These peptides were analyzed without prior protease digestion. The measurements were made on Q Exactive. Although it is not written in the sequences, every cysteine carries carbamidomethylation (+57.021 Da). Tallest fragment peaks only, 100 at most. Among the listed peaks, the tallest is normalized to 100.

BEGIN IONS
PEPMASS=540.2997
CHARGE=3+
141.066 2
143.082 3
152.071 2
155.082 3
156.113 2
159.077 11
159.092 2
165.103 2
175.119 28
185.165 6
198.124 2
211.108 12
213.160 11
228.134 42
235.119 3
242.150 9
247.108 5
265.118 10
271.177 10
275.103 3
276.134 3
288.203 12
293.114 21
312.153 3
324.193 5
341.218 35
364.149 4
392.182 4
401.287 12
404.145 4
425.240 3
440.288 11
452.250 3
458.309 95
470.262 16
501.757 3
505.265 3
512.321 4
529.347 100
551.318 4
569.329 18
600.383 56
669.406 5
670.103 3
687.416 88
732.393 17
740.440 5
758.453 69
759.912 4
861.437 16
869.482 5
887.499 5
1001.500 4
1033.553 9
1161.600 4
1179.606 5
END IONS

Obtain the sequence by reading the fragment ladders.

The precursor has m/z 540.2997 and charge 3+, which gives a neutral mass of 1617.877 Da.

Here is the y series, read from the C-terminus and starting from water plus a proton (19.018):
y1 175.119: +156.101 = R
y2 288.203: +113.084 = L/I
y3 401.287: +113.084 = L/I
y4 458.309: +57.022 = G
y5 529.347: +71.038 = A
y6 600.383: +71.036 = A
y7 687.416: +87.033 = S
y8 758.453: +71.037 = A
y9 887.499: +129.046 = E
y11 1179.606: +292.107 = a gap that fits E + Y (order open)
From the final y ion to the whole peptide (MH+): 439.28 = an unread stretch

From a start of one proton (1.007), the b ions read from the N-terminal end:
b2 228.134: +227.127 = a gap that fits A + R, or L/I + N, or Q + V (order open)
b3 341.218: +113.084 = L/I
b4 440.288: +99.070 = V
b5 569.329: +129.041 = E
b6 732.393: +163.064 = Y
b7 861.437: +129.044 = E

Reading, N- to C-terminus: (227.127 Da)LVEYEASAAGLLR (unresolved stretches are given as masses). Each L may be isoleucine.

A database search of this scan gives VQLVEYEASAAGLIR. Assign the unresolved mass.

VQ accounts for the 227.127 gap (calc. 227.127).
Its calculated mass is 1617.873 Da, and the precursor gives 1617.877.

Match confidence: 0.99
Peak assignments: 175.119 = y1 | 288.203 = y2 | 401.287 = y3 | 458.309 = y4 | 529.347 = y5 | 600.383 = y6 | 687.416 = y7 | 758.453 = y8 | 887.499 = y9 | 1179.606 = y11 | 228.134 = b2 | 341.218 = b3 | 440.288 = b4 | 569.329 = b5 | 732.393 = b6 | 861.437 = b7 | 271.177 = y2-NH3 | 512.321 = y5-NH3 | 669.406 = y7-H2O | 740.440 = y8-H2O | 869.482 = y9-H2O | 211.108 = b2-NH3 | 324.193 = b3-NH3 | 551.318 = b5-H2O | 1001.500 = b9-H2O | 141.066 = internal AS-H2O | 143.082 = internal AA | 159.077 = internal AS | 185.165 = internal LV-CO | 213.160 = internal LV | 242.150 = internal QL | 265.118 = internal EY-CO | 275.103 = internal EY-H2O | 293.114 = internal EY | 364.149 = internal YEA | 392.182 = internal VEY | 470.262 = internal QLVE | 505.265 = internal LVEY